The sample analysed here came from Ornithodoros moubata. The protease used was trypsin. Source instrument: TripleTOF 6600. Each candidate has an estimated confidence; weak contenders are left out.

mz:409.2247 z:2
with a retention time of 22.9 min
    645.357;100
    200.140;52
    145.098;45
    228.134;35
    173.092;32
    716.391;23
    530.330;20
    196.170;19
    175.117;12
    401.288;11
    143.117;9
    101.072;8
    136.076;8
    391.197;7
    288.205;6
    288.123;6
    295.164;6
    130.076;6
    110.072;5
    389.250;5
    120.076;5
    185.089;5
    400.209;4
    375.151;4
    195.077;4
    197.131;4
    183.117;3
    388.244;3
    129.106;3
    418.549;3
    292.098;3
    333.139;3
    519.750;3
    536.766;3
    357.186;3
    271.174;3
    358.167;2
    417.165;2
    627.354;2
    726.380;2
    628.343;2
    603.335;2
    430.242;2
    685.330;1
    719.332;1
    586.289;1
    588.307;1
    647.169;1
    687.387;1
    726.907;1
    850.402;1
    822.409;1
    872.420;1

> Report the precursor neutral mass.
816.435 Da, from (m/z − 1.00728) × 2.

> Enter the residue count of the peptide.
Number of residues: 7.

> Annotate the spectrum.
* 175.12 = y1 +R
* 288.21 = y2 +I
* 401.29 = y3 +I
* 530.33 = y4 +E
* 645.36 = y5 +D
* 716.39 = y6 +A
* 173.09 = b2 +TA
* 288.12 = b3 +D
* 417.17 = b4 +E
* 271.17 = y2-NH3
* 627.35 = y5-H2O
* 145.10 = a2

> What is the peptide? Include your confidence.
TADEIIR (confident)